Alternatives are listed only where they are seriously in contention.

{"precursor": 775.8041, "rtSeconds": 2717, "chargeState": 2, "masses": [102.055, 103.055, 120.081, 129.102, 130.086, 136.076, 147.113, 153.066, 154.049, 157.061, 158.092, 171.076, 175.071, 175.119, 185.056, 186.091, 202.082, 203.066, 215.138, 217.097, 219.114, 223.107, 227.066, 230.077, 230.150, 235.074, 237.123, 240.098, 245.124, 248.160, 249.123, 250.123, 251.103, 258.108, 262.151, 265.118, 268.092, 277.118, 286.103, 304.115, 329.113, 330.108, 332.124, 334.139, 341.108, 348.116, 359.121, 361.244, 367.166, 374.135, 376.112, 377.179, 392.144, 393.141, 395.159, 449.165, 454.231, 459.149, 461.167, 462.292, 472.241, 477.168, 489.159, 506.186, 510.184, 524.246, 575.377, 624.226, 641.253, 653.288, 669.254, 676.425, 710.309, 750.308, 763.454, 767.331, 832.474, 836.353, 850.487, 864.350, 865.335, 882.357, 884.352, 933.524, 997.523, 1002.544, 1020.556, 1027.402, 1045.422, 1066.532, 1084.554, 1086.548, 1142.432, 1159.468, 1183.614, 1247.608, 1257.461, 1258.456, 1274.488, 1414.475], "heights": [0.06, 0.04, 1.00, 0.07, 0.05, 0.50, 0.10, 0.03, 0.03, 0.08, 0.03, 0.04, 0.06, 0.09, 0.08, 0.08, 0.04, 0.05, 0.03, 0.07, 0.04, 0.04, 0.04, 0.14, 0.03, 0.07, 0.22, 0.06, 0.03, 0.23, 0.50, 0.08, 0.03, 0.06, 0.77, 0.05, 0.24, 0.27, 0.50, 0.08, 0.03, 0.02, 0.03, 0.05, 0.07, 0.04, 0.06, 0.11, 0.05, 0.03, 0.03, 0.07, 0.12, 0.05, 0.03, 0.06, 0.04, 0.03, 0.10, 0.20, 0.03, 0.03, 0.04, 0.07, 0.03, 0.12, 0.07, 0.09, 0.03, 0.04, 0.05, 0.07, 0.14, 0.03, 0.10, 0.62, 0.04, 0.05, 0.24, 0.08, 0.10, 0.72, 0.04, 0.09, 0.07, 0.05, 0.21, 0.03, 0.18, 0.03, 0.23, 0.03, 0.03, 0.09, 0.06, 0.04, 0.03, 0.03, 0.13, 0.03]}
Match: FEDNYN[Deamidated]GGEFDSR (confidence 0.99)
Mods: deamidation on N6
Molecular formula: C66H87N17O27
Monoisotopic mass: 1549.5957 Da
Precursor error: -1.3 ppm
Intensity explained: 59%
Bond coverage: 11 of 12
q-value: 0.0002
Neutral mass: 1549.594 Da
Order taken from the database: F1-E2
Annotation: 102.06 imm E | 120.08 imm F | 136.08 imm Y | 158.09 y1-NH3 | 175.07 DS-CO internal | 175.12 y1 | 185.06 DS-H2O internal | 202.08 DN-CO internal | 203.07 DS internal | 230.08 DN internal | 245.12 y2-NH3 | 249.12 a2 | 262.15 y2 | 277.12 b2 | 334.14 GEF internal | 341.11 EDN-H2O internal | 359.12 EDN internal | 374.14 b3-H2O | 377.18 y3 | 392.14 b3 | 393.14 DNY internal | 449.17 GEFD internal | 489.16 b4-NH3 | 506.19 b4 | 524.25 y4 | 641.25 a5 | 653.29 y5 | 669.25 b5 | 710.31 y6 | 750.31 y7-NH3 | 767.33 y7 | 864.35 y8-H2O | 865.34 y8-NH3 | 882.36 y8 | 1027.40 y9-H2O | 1045.42 y9 | 1142.43 y10-NH3 | 1159.47 y10 | 1257.46 y11-NH3 | 1258.46 y11-NH3 13C | 1274.49 y11

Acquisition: The specimen is from Drosophila melanogaster. Cleaved with trypsin. MS/MS on Q Exactive, fragmentation by HCD.